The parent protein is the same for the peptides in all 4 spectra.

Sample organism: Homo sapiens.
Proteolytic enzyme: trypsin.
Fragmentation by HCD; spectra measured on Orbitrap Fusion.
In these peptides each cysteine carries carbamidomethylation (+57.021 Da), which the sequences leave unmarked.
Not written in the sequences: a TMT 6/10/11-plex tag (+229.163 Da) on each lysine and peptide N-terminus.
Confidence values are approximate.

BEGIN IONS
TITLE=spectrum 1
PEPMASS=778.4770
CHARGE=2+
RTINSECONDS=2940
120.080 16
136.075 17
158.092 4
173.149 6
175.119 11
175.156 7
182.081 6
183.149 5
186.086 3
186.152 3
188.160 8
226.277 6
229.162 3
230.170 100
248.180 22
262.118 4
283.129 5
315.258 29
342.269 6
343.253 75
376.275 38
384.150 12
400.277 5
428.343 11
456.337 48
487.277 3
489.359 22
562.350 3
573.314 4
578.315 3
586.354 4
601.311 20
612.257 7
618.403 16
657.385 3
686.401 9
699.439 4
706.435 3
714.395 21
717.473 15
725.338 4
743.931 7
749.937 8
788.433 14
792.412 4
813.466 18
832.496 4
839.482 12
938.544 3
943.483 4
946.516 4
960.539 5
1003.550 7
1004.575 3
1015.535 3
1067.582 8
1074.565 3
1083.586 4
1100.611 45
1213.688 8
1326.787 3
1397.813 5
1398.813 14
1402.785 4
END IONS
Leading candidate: LLPGNDVEIK
Match confidence: 0.99
Other possibilities: none close
Marked peaks: whole tag 230.17; a1 315.26; b1 343.25; y1 376.28; internal PGND 384.15; a2 428.34; b2 456.34; y2 489.36; internal PGNDVE 612.26; y3 618.40; b5-H2O 706.44; y4 717.47; y5 832.50; b6 839.48; b7 938.54; y7 1003.55; b8 1067.58; y8-NH3 1083.59; y8 1100.61; y9 1213.69

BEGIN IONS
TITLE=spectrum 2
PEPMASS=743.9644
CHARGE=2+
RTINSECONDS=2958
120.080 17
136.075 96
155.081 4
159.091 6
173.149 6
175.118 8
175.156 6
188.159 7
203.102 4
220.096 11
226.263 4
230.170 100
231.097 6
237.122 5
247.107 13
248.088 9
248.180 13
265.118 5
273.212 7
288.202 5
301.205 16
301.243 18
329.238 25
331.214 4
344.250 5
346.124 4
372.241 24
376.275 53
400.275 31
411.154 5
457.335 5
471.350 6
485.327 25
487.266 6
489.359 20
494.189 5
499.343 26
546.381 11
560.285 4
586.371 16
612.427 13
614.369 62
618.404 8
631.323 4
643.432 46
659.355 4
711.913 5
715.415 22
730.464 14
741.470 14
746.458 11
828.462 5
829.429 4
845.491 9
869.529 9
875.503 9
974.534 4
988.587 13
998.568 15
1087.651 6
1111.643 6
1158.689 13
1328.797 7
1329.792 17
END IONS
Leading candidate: VAVLEQEIK
Match confidence: 0.99
Other possibilities: none close
Marked peaks: whole tag 230.17; a1 301.24; b1 329.24; y1 376.28; b2 400.28; a3 471.35; y2 489.36; b3 499.34; b4 612.43; y3 618.40; b5 741.47; y4 746.46; b6 869.53; y5 875.50; y6 988.59; b7 998.57; y7 1087.65; b8 1111.64; y8 1158.69

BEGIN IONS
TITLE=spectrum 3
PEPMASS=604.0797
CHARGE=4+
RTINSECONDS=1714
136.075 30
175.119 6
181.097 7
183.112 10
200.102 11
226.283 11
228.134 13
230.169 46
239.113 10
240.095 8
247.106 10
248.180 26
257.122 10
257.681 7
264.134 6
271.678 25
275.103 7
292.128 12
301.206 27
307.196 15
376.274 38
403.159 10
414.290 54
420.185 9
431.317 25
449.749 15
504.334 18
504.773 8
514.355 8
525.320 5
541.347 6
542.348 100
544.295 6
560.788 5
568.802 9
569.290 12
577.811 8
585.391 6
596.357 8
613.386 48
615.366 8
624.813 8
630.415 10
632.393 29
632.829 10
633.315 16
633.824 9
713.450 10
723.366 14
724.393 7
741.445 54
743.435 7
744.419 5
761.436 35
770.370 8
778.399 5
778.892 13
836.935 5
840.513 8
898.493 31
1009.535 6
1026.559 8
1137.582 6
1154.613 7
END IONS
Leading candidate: ALQAQVQYQQQHEQQK
Match confidence: 0.99
Other possibilities: none close
Marked peaks: Y immonium 136.08; internal QA 200.10; internal QV 228.13; whole tag 230.17; internal QQ 257.12; internal QY-CO 264.13; internal QY 292.13; b1 301.21; y1 376.27; b2 414.29; internal QYQ 420.19; y5²⁺ 449.75; y2 504.33; y6-H2O²⁺ 504.77; a3 514.36; b3-NH3 525.32; b3 542.35; y7-H2O²⁺ 568.80; y7-NH3²⁺ 569.29; y7²⁺ 577.81; a4 585.39; b4-NH3 596.36; b4 613.39; y3-NH3 615.37; y3 632.39; y8-H2O²⁺ 632.83; y8-NH3²⁺ 633.32; a5 713.45; y9²⁺ 723.37; b5 741.45; y4-H2O 743.44; y4-NH3 744.42; y4 761.44; y10-H2O²⁺ 778.40; y10-NH3²⁺ 778.89; y11²⁺ 836.94; b6 840.51; y5 898.49; y6-NH3 1009.54; y6 1026.56; y7-NH3 1137.58; y7 1154.61

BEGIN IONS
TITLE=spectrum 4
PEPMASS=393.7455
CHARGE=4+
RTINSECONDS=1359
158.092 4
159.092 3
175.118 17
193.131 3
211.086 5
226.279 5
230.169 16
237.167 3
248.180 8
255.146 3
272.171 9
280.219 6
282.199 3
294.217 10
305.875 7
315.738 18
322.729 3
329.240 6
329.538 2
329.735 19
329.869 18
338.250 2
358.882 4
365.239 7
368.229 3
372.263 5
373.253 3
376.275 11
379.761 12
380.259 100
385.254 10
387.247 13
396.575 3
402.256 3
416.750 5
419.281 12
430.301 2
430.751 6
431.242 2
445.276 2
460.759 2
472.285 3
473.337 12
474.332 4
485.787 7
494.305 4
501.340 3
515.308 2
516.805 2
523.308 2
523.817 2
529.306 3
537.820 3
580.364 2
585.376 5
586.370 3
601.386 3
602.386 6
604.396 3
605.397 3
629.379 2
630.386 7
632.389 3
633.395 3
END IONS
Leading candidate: KREDSIPLR
Match confidence: 0.95
Other possibilities: none close
Marked peaks: y1-NH3 158.09; y1 175.12; y3²⁺ 193.13; whole tag 230.17; b1²⁺ 294.22; b4³⁺ 329.87; b5³⁺ 358.88; y3-NH3 368.23; b2²⁺ 372.26; y3 385.25; b6³⁺ 396.58; b4-NH3²⁺ 485.79; b4²⁺ 494.31; b5-NH3²⁺ 529.31; b5²⁺ 537.82; y5 585.38

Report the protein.
Spindle assembly abnormal protein 6 homolog (SASS6, Q6UVJ0).

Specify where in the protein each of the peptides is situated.
LLPGNDVEIK (141-150), ALQAQVQYQQQHEQQK (221-236), VAVLEQEIK (324-332), KREDSIPLR (604-612).

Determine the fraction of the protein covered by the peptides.
Out of 657 residues, 44; that is 7%.